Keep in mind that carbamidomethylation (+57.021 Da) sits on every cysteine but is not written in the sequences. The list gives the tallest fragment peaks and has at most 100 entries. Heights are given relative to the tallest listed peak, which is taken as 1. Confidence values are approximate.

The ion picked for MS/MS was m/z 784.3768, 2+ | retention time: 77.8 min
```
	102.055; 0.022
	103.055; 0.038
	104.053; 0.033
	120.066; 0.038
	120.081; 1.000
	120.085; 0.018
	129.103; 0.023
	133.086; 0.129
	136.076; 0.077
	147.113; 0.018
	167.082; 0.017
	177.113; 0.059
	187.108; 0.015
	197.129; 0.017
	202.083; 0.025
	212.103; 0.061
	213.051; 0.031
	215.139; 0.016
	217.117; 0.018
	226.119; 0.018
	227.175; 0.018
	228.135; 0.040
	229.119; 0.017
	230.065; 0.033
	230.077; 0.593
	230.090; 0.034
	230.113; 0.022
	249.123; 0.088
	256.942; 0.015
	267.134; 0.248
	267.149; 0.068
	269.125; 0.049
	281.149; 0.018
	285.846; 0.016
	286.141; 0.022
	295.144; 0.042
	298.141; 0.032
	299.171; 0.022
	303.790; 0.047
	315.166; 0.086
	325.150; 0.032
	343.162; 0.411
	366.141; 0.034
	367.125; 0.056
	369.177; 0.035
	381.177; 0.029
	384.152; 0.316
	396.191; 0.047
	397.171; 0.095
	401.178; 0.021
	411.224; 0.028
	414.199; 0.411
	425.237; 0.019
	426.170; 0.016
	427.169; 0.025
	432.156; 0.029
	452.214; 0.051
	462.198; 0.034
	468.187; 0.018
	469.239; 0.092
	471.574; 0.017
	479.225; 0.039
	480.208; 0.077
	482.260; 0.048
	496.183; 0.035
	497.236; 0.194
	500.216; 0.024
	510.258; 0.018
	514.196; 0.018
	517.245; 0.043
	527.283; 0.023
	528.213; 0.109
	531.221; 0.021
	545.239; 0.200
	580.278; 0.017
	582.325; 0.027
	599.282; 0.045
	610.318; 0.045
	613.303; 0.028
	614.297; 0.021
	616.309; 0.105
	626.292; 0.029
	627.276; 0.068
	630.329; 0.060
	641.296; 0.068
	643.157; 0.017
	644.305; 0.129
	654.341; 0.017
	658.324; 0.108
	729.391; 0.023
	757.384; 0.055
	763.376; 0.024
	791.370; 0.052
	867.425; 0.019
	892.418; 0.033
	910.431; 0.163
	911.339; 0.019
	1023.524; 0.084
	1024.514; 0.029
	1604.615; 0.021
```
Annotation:
120.066,y1 +T
267.134,y2 +F
527.283,y4 +LF
910.431,y8
1023.524,y9 +L
230.077,b2 +DN
343.162,b3 +I
414.199,b4 +A
545.239,b5 +M
658.324,b6 +L
102.055,y1-H2O
249.123,y2-H2O
892.418,y8-H2O
213.051,b2-NH3
325.150,b3-H2O
396.191,b4-H2O
397.171,b4-NH3
528.213,b5-NH3
641.296,b6-NH3
202.083,a2
315.166,a3
517.245,a5
630.329,a6
212.103,internal-PN
228.135,internal-NI
229.119,internal-DL
267.149,internal-FF-CO
269.125,internal-PNG
286.141,internal-GDL
295.144,internal-FF
299.171,internal-NIA
384.152,internal-PNGD
497.236,internal-PNGDL
644.305,internal-PNGDLF
104.053,immonium M
120.081,immonium F
Peptide matches: {"DNIAMLPNGDLFFT": "99%"}
Monoisotopic mass: 1566.7388 Da
Bond coverage: 8 of 13
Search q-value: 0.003
From protein: Fibronectin type III domain-containing protein-like (LOC116286544, A0A6P8GZP3)
Protein positions: 180-193
Observed mass: 1566.739 Da
Termini: one end was not made by the enzyme

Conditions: This one is from Actinia fragacea. Experimental condition: extract: SDT buffer protein extract, trypsin digest. Proteins were digested with trypsin. Run on Q Exactive HF, fragmented with HCD.